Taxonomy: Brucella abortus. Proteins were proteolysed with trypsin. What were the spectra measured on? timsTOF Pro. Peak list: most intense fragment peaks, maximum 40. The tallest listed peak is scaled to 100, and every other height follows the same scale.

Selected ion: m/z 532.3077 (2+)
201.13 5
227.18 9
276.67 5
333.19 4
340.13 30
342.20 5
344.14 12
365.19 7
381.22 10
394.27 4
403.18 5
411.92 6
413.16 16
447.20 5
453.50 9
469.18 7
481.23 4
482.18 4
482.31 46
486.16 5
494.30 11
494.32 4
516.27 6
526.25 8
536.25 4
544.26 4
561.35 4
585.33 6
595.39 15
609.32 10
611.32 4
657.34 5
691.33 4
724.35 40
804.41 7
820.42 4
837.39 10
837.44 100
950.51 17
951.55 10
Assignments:
y4 494.30
y5 609.32
y6 724.35
y7 837.44
y8 950.51
b2 227.18
Matches:
* LLIDDLSFK, 0.99
PTMs: none
Chemical formula: C50H82N10O15
Monoisotopic mass: 1062.5961 Da
Mass error: +4.4 ppm
Share of listed intensity explained: 40%
Species: Brucella abortus